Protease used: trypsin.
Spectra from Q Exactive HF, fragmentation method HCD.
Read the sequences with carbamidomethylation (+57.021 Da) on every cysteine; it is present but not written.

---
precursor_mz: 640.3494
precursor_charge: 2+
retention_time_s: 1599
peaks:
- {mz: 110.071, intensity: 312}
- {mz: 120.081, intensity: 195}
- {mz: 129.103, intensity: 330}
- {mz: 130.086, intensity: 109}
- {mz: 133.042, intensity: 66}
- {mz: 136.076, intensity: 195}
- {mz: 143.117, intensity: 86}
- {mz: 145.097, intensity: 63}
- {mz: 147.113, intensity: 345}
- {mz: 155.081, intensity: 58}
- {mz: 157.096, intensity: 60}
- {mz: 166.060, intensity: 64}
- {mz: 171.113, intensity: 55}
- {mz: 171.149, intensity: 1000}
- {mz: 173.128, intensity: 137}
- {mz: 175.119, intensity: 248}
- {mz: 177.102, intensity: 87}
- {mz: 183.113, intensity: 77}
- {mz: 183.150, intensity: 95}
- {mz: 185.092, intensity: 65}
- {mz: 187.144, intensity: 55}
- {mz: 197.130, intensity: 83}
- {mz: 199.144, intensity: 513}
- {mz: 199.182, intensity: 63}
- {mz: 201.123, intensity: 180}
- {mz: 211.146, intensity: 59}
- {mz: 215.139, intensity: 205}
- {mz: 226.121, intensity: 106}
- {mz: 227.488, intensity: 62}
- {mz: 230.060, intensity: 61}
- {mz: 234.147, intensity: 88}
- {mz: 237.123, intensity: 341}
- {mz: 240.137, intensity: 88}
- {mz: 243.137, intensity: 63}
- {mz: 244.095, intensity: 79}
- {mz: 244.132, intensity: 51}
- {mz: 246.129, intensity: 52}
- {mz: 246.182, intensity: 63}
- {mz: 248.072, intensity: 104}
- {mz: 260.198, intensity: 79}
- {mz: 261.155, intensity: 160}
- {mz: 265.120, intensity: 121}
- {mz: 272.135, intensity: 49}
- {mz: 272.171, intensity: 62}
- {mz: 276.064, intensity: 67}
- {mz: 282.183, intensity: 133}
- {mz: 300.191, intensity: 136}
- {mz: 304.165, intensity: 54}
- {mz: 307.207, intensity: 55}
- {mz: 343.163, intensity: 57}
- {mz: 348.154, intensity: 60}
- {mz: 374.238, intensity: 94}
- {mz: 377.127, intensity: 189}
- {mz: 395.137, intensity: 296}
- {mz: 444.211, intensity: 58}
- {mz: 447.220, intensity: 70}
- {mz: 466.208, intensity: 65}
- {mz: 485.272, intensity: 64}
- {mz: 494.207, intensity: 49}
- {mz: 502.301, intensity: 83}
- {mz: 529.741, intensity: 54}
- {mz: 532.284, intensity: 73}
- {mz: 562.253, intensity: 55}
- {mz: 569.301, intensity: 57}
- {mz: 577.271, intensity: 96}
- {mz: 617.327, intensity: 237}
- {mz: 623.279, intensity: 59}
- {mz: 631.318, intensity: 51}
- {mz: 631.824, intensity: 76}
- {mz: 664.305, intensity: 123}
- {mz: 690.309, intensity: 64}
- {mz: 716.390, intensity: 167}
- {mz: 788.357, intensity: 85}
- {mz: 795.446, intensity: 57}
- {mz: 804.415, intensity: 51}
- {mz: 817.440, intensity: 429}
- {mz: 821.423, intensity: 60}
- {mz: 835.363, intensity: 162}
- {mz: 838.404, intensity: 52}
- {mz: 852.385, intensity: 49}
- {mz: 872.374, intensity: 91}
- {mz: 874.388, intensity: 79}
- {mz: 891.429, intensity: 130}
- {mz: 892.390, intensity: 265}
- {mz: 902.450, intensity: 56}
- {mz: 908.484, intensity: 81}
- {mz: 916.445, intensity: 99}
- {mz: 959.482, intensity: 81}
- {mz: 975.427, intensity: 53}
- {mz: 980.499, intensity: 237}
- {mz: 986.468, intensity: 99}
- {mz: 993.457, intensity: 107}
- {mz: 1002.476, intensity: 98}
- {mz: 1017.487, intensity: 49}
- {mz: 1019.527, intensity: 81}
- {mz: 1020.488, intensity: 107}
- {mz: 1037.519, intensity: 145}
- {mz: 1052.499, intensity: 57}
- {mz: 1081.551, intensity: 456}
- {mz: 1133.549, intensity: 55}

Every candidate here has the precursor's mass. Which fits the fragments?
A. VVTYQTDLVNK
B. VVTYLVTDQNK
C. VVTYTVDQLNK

(C)
Series b and y, matched ions: 8 for A, 8 for B and 12 for C.

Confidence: 0.99
Annotation: {"147.113": "y1+", "261.155": "y2+", "374.238": "y3+", "502.301": "y4+", "617.327": "y5+", "716.390": "y6+", "817.440": "y7+", "980.499": "y8+", "1081.551": "y9+", "199.144": "b2+", "300.191": "b3+", "1019.527": "b9+", "129.103": "y1-H2O+", "130.086": "y1-NH3+", "244.132": "y2-NH3+", "485.272": "y4-NH3+", "532.284": "y9-H2O++", "282.183": "b3-H2O+", "171.149": "a2+", "631.824": "p-NH3++", "343.163": "internal VDQ", "444.211": "internal TVDQ", "136.076": "imm(Y)"}